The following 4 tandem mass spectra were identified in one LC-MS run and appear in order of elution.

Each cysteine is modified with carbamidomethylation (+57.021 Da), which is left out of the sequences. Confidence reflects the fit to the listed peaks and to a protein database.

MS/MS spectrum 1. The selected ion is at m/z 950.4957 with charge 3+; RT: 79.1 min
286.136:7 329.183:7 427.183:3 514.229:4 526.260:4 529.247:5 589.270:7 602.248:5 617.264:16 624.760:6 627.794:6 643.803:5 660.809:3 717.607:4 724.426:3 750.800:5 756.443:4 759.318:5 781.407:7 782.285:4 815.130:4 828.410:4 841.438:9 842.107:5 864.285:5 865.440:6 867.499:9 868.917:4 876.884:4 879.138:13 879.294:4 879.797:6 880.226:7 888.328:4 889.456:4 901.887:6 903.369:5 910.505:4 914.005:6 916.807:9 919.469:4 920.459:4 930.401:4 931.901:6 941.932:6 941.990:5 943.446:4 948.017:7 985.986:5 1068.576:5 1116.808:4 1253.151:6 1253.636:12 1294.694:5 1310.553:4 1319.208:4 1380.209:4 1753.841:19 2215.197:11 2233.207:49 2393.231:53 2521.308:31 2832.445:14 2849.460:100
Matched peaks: 867.499 is y16++; 1068.576 is y19++ +IEC; 2233.207 is y20+ +P; 2393.231 is y21+ +C; 2521.308 is y22+ +Q; 916.807 is y24+++ +NI; 329.183 is b3+ +TNI; 617.264 is b5+ +QC; 919.469 is b15++; 2215.197 is y20-H2O+; 589.270 is a5+; 2849.460 is precursor+
Possible sequences: {"TNIQCPIECLRPELLADAVANAKPR": "90%"}
Explained intensity: 51% | Cleavages seen: 7 of 24

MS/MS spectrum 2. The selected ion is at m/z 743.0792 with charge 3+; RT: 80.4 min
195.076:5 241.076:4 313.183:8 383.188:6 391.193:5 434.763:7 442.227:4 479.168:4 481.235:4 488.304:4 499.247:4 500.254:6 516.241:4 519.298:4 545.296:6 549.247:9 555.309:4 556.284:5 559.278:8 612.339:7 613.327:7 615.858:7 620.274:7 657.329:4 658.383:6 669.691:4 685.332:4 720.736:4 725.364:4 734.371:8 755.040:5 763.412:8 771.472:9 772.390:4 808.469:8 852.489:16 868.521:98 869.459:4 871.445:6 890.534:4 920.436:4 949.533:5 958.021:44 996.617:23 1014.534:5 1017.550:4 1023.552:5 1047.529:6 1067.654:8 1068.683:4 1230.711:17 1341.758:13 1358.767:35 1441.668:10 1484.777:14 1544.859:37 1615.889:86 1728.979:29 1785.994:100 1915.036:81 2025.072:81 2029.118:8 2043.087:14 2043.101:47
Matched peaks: 545.296 is y5+; 658.383 is y6+ +L; 771.472 is y7+ +L; 868.521 is y8+ +P; 434.763 is y8++; 996.617 is y9+ +K; 1067.654 is y10+ +A; 1230.711 is y11+ +Y; 615.858 is y11++; 1358.767 is y12+ +Q; 1544.859 is y13+ +W; 1615.889 is y14+ +A; 1728.979 is y15+ +I; 1785.994 is y16+ +G; 1915.036 is y17+ +E; 958.021 is y17++; 2043.101 is y18+ +Q; 313.183 is b3+ +ALQ; 442.227 is b4+ +E; 499.247 is b5+ +G; 612.339 is b6+ +I; 869.459 is b8+ +AW; 1341.758 is y12-NH3+; 2025.072 is y18-H2O+; 481.235 is b5-H2O+; 549.247 is int. AWQY
Possible sequences: {"ALQEGIAWQYAKPLLAAEVR": "99%"}
Explained intensity: 77% | Cleavages seen: 14 of 19

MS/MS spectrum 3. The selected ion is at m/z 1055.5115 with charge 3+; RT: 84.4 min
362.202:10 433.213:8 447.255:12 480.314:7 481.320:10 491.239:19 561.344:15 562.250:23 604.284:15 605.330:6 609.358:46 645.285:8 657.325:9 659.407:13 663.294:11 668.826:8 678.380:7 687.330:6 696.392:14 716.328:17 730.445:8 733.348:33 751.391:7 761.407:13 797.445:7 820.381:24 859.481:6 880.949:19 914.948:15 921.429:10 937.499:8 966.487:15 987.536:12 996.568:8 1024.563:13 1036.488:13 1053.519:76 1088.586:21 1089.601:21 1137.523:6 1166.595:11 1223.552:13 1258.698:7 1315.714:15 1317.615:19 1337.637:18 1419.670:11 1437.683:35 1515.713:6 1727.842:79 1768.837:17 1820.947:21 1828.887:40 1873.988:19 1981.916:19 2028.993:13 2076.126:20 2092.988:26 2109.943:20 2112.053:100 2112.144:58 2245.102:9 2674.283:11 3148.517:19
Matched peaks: 362.202 is y3+ +NTK; 491.239 is y4+ +E; 751.391 is y6+ +FL; 966.487 is y8+ +SQ; 1053.519 is y9+ +S; 1166.595 is y10+ +I; 1727.842 is y15+; 1828.887 is y16+ +T; 914.948 is y16++; 2028.993 is y18+ +SL; 733.348 is b6+; 820.381 is b7+ +S; 921.429 is b8+ +T; 1223.552 is b11+ +SQS; 1437.683 is b13+ +LT; 1768.837 is b16+ +PYA; 2674.283 is b24+; 1036.488 is y9-NH3+; 716.328 is b6-NH3+; 1419.670 is b13-H2O+; 562.250 is int. PYAET
Possible sequences: {"LQEYAQSTSQSLTPYAETISSQFLENTK": "99%"}
Explained intensity: 41% | Cleavages seen: 14 of 27 | Protein match: Apolipoprotein A-I (LOC109073812, A0A9Q9Y2F1)

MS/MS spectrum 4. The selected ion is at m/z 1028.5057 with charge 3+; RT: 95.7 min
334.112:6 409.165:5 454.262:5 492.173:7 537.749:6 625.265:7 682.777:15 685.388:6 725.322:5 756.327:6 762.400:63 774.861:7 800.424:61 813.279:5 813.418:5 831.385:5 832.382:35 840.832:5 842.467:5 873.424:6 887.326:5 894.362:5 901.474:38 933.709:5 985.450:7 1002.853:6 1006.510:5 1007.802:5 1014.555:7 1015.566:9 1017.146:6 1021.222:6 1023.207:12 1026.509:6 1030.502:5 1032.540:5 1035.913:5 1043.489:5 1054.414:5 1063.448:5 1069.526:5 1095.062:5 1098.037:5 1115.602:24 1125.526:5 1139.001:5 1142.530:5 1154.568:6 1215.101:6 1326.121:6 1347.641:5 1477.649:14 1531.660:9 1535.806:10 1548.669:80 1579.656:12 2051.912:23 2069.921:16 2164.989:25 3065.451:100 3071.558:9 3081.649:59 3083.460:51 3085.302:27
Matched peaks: 800.424 is y7+; 901.474 is y8+ +T; 1014.555 is y9+ +L; 1115.602 is y10+ +T; 1535.806 is y14+; 1063.448 is b8+; 625.265 is b9++ +W; 682.777 is b10++ +D; 1477.649 is b11+ +I; 1548.669 is b12+ +A; 831.385 is b13++ +I; 2069.921 is b17+; 1142.530 is b19++ +LT; 1531.660 is b12-NH3+; 2051.912 is b17-H2O+; 2164.989 is b18-H2O+; 3083.460 is precursor+; 1015.566 is y9+ 13C
Possible sequences: {"DHQQYDYLWDIAIGSYTLTPQLASER": "90%"}
Explained intensity: 44% | Cleavages seen: 10 of 25

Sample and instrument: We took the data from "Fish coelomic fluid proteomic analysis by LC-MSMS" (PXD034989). Proteolysis was carried out with trypsin. Mass spectrometer used: timsTOF Pro.